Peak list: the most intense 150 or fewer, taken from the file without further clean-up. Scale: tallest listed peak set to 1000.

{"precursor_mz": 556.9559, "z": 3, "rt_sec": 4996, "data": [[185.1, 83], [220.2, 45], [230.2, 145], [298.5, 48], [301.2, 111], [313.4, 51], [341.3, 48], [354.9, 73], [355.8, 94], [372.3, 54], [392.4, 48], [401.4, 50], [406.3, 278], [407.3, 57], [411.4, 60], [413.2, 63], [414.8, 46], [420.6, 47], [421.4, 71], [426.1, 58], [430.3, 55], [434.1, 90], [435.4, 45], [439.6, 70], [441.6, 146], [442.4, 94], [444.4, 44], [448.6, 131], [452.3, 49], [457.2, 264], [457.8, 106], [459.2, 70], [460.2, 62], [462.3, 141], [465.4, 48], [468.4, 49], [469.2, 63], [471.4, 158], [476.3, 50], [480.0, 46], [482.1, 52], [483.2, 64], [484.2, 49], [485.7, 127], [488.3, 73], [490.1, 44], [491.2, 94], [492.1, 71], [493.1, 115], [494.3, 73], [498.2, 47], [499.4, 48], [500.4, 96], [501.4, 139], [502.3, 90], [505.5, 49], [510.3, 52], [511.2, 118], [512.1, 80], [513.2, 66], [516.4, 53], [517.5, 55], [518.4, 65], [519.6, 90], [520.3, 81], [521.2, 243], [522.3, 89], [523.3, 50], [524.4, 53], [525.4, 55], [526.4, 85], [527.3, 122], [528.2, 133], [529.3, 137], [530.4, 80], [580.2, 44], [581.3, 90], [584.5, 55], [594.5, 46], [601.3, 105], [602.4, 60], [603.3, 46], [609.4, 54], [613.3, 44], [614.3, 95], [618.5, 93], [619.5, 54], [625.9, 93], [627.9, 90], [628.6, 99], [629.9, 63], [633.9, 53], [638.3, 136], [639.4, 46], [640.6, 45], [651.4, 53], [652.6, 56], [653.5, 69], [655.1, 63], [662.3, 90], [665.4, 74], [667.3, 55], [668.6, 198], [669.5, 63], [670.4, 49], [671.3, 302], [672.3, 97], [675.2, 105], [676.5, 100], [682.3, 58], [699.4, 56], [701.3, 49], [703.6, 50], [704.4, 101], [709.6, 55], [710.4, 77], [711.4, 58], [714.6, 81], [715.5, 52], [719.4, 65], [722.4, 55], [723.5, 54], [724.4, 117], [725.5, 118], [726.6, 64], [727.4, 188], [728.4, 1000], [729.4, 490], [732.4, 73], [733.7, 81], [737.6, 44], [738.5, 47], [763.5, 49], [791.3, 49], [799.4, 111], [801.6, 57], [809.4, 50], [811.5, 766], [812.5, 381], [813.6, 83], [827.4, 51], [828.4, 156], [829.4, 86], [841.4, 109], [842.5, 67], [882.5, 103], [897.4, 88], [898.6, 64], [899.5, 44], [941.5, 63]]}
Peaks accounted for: y4 at 527.3 | y5 at 614.3 | y6 at 671.3 | y7 at 728.4 | y8 at 841.4 | y9(2+) at 501.4 | y11(2+) at 618.5 | y13(2+) at 725.5 | b2 at 220.2 | b5 at 581.3 | b7 at 828.4 | b8 at 941.5 | b8(2+) at 471.4 | b10(2+) or y14(3+) at 528.2 | y6 M+1 at 672.3 | y7 M+1 at 729.4 | b7 M+1 at 829.4 | y8 M+1 at 842.5
Proposed sequence: SK(+4)LTFSC(cam)LGGSDNFK(+4) - very strong
Modified residues: a SILAC label on K2, carbamidomethylation on C7 and a SILAC label on K15
Calculated mass: 1667.8429 Da
Explained intensity: 23%
Bonds covered: 9 of 14
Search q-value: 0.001
Source protein: Prostaglandin E synthase 3 (PTGES3, Q15185)
Residues: 34-48
Protein's organism: Homo sapiens
Residues whose order the peaks leave open: S1-K2, L3-T4, D12-K15

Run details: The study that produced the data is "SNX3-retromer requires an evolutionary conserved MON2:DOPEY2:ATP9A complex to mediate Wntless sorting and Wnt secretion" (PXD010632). Organism: Homo sapiens. Proteins were digested with trypsin. MS2 spectra: CID, acquired on LTQ Orbitrap Velos. Low-resolution MS/MS; allow 0.5 m/z on fragment masses.